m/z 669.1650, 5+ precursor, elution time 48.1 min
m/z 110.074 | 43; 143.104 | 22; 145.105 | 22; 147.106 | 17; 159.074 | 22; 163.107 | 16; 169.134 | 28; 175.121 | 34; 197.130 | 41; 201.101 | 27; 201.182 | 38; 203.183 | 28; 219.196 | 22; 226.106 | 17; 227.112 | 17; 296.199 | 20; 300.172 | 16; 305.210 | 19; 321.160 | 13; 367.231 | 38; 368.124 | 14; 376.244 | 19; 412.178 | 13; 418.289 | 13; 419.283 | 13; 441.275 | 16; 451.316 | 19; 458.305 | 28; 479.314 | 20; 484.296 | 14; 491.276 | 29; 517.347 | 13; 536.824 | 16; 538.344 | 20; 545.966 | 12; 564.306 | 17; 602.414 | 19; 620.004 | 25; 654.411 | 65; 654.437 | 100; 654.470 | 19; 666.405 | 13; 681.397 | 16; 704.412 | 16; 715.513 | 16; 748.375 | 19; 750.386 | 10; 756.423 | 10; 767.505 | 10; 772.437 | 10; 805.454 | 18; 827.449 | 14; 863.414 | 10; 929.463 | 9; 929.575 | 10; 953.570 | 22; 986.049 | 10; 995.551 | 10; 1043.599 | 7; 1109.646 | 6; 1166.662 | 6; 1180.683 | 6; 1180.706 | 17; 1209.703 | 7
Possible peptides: {"[+304.2054]-K[+304.2054]TFSHELSDFGLESTTGEIPVVAIR": "90%"}
Modified residues: an iTRAQ 8-plex tag on the N-terminus and an iTRAQ 8-plex tag on K1
Elemental formula: C136[13C]14H241N37[15N]2O46
Intensity explained: 30%
Cleavages seen: 10 of 24
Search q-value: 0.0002
Protein: Protein disulfide-isomerase A3 (Pdia3, P11598)
Taxon: Rattus norvegicus
Observed mass: 3340.789 Da
Annotated peaks:
| m/z | ion |
|---|---|
| 175.121 | y1 |
| 458.305 | y4 |
| 654.437 | y6 |
| 767.505 | y7 |
| 953.570 | y9 |
| 536.824 | b4++ |
| 1209.703 | b5 |
| 827.449 | b9++ |
| 620.004 | b11+++ |
| 986.049 | b12++ |
| 441.275 | y4-NH3 |
| 367.231 | int(PVVA) |
| 110.074 | immonium H |
| 305.210 | intact tag |

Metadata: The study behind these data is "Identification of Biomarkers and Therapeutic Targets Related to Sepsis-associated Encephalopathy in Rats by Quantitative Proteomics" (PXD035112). The sample analysed here came from Rattus norvegicus. Sample details: strain: Sprague-Dawley; material: whole brain tissue; time: 24 h after surgery; mixed groups: cecal ligation and puncture sepsis and sham surgery. enzyme=trypsin. Instrument for these spectra: TripleTOF 5600.